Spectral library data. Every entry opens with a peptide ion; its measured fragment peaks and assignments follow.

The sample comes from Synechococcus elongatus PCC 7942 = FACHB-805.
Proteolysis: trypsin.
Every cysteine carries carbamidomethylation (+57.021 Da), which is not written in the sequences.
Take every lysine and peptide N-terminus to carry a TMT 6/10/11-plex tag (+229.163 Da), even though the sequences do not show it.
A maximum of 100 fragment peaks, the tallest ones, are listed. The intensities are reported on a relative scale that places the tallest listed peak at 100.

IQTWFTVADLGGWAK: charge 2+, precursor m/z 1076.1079
MZ:110.0718 | rel:13
MZ:120.0812 | rel:11 | label:imm(F)
MZ:136.0759 | rel:15
MZ:138.0916 | rel:7
MZ:143.1180 | rel:3
MZ:155.0817 | rel:4
MZ:155.1262 | rel:2
MZ:157.1336 | rel:2
MZ:158.0928 | rel:3
MZ:159.0919 | rel:9 | label:imm(W)
MZ:169.0973 | rel:4
MZ:169.1336 | rel:4
MZ:171.1128 | rel:2
MZ:173.1500 | rel:6
MZ:175.1192 | rel:14
MZ:175.1565 | rel:3
MZ:183.1494 | rel:8
MZ:185.0925 | rel:4
MZ:186.1532 | rel:6
MZ:188.1599 | rel:6
MZ:197.1287 | rel:4
MZ:199.1082 | rel:3
MZ:201.0872 | rel:2
MZ:201.1236 | rel:4
MZ:211.1443 | rel:5
MZ:212.1032 | rel:4
MZ:213.0872 | rel:3
MZ:216.0983 | rel:2
MZ:217.0821 | rel:2
MZ:227.1026 | rel:4
MZ:229.1671 | rel:2
MZ:230.1705 | rel:100 | label:tag ion
MZ:242.1500 | rel:4
MZ:248.1810 | rel:49
MZ:273.2126 | rel:5
MZ:284.1241 | rel:3
MZ:301.1184 | rel:11
MZ:302.1023 | rel:3
MZ:313.2438 | rel:3
MZ:315.2596 | rel:11 | label:a1+
MZ:331.2178 | rel:2
MZ:339.2030 | rel:2
MZ:340.1863 | rel:4
MZ:343.2545 | rel:18 | label:b1+
MZ:345.1977 | rel:19
MZ:359.2139 | rel:5
MZ:376.2760 | rel:44 | label:y1+
MZ:393.2336 | rel:4
MZ:402.2191 | rel:3
MZ:447.3131 | rel:12 | label:y2+
MZ:460.2604 | rel:6
MZ:471.3134 | rel:15 | label:b2+
MZ:487.3073 | rel:4
MZ:491.3029 | rel:5
MZ:515.3021 | rel:4
MZ:528.3354 | rel:3
MZ:544.3643 | rel:4 | label:a3+
MZ:559.3284 | rel:4
MZ:563.3398 | rel:3
MZ:572.3611 | rel:11 | label:b3+
MZ:630.3657 | rel:5
MZ:633.3942 | rel:3 | label:y3+
MZ:638.3713 | rel:6
MZ:671.4282 | rel:2
MZ:673.4009 | rel:4
MZ:690.4148 | rel:6 | label:y4+
MZ:701.4062 | rel:4
MZ:730.4454 | rel:4 | label:a4+
MZ:747.4370 | rel:8 | label:y5+
MZ:758.4383 | rel:7 | label:b4+
MZ:801.4326 | rel:5
MZ:815.5195 | rel:5
MZ:830.4458 | rel:4
MZ:860.5199 | rel:9 | label:y6+
MZ:861.4290 | rel:3
MZ:887.5231 | rel:3
MZ:888.4659 | rel:3
MZ:905.5112 | rel:6 | label:b5+
MZ:916.0115 | rel:3
MZ:916.4557 | rel:3
MZ:944.5217 | rel:3
MZ:945.4859 | rel:5
MZ:975.5446 | rel:4 | label:y7+
MZ:977.5493 | rel:3
MZ:998.5273 | rel:3
MZ:1006.5580 | rel:6 | label:b6+
MZ:1032.1241 | rel:5
MZ:1046.5822 | rel:7 | label:y8+
MZ:1058.5706 | rel:4
MZ:1105.6267 | rel:4 | label:b7+
MZ:1145.6570 | rel:4 | label:y9+
MZ:1176.5383 | rel:6
MZ:1176.6580 | rel:3 | label:b8+
MZ:1201.6410 | rel:2
MZ:1246.7001 | rel:4 | label:y10+
MZ:1274.6501 | rel:3
MZ:1291.6919 | rel:7 | label:b9+
MZ:1393.7705 | rel:3 | label:y11+
MZ:1994.0715 | rel:3
MZ:2063.2566 | rel:4
Match probability: 99%